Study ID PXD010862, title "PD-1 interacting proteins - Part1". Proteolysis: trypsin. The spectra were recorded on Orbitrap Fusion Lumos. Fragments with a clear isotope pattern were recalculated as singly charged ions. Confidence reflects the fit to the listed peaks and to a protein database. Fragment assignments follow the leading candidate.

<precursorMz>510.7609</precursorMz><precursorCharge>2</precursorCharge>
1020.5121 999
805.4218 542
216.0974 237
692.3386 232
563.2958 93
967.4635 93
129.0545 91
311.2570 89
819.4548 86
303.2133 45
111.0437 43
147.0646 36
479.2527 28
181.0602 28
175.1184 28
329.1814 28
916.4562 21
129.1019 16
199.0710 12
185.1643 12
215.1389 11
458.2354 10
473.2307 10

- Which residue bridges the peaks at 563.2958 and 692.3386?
  Gap: 129.0428 | Match: glutamate (E) | Residue mass: 129.0426

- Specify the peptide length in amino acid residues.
  It contains 8 residues.

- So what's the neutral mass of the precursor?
  The calculation (m/z − 1.00728) × 2 returns 1019.507 Da.

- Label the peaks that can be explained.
  y1 +R 175.1184
y2 +K 303.2133
y4 +ME 563.2958
y5 +E 692.3386
y6 +L 805.4218
b2 +SQ 216.0974
b3 +L 329.1814
y7-NH3 916.4562
y7-H2O 2+ 458.2354
b2-NH3 199.0710
p 1020.5121

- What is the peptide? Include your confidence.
  SQLEMEKR, 99%

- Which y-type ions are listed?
  y1, y2, y4, y5 and y6.

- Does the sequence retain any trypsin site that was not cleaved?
  1 skipped, after K7.

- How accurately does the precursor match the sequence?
  Since the calculated m/z is 510.7608, the error works out to +0.3 ppm.